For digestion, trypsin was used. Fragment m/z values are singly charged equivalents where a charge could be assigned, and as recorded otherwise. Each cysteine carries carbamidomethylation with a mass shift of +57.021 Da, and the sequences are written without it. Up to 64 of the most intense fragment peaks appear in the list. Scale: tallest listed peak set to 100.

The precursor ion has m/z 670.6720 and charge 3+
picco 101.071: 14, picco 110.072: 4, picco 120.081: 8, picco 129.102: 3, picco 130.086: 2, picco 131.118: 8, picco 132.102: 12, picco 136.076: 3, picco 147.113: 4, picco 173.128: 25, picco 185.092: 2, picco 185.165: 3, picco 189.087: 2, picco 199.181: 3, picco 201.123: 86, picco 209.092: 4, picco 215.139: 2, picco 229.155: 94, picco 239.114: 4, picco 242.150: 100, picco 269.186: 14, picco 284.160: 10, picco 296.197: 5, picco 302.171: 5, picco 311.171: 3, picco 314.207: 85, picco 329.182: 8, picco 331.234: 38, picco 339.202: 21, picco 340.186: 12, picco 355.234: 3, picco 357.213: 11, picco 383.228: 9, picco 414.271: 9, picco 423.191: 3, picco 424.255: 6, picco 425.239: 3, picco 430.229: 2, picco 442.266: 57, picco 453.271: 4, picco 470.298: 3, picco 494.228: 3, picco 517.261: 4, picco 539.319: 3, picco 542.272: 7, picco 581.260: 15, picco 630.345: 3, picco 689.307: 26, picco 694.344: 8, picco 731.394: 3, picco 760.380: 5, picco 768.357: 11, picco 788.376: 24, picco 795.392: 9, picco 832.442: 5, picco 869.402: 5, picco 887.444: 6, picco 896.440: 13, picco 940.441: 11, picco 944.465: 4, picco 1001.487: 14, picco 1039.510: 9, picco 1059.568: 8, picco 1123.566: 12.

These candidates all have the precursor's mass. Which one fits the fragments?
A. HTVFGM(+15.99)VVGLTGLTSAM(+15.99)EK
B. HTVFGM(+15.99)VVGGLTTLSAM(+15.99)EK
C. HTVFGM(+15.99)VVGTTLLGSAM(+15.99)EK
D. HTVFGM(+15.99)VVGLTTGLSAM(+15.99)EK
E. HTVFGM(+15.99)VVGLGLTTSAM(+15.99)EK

Best fit: B

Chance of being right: 99%
Fragment annotation:
| m/z | ion |
|---|---|
| 110.072 | imm(H) |
| 120.081 | imm(F) |
| 129.102 | y1-H2O |
| 130.086 | y1-NH3 |
| 147.113 | y1 |
| 239.114 | b2 |
| 423.191 | y3 |
| 430.229 | y4-CH4SO |
| 494.228 | y4 |
| 517.261 | y5-CH4SO |
| 542.272 | b5 |
| 581.260 | y5 |
| 630.345 | y6-CH4SO |
| 689.307 | b6 |
| 694.344 | y6 |
| 731.394 | y7-CH4SO |
| 760.380 | a7 |
| 788.376 | b7 |
| 795.392 | y7 |
| 832.442 | y8-CH4SO |
| 887.444 | b8 |
| 896.440 | y8 |
| 944.465 | b9 |
| 1001.487 | b10 |
| 1059.568 | y11-CH4SO |
| 1123.566 | y11 |